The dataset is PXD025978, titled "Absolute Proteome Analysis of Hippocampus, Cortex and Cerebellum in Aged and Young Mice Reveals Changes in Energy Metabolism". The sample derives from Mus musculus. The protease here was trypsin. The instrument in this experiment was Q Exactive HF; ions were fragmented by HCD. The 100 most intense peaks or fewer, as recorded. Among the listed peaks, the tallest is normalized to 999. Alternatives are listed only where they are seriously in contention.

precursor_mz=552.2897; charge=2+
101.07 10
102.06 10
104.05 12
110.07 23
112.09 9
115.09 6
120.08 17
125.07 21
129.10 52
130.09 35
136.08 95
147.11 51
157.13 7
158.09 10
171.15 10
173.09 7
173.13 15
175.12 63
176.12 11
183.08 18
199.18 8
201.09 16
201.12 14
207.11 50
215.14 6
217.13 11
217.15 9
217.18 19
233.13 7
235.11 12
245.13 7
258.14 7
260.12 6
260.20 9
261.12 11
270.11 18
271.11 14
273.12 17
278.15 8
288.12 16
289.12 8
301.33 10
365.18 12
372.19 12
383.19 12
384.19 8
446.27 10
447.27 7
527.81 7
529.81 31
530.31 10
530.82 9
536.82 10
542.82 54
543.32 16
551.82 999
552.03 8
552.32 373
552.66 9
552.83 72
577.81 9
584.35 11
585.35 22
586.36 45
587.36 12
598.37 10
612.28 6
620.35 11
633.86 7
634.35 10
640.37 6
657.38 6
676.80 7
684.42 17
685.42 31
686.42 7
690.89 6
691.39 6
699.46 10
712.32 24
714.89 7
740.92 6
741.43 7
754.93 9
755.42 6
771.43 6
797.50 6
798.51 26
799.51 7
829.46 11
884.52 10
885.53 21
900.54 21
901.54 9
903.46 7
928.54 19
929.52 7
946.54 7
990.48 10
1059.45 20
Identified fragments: y1 = 147.11; y2 = 260.20; y7 = 903.46; y8 = 990.48; b2 = 201.12; b6^2 = 365.18; y1-18 = 129.10; y1-17 = 130.09; a2 = 173.13; imm(H) = 110.07; imm(Y) = 136.08
ID: ISLDYHDIK
Estimated confidence: 99%
Runners-up: none
Modifications: none; Error: -0.9 ppm; Bonds covered: 5 of 8; From protein: Intermembrane lipid transfer protein VPS13C (Vps13c, Q8BX70); Measured neutral mass: 1102.565 Da; Order taken from the database: L3-H6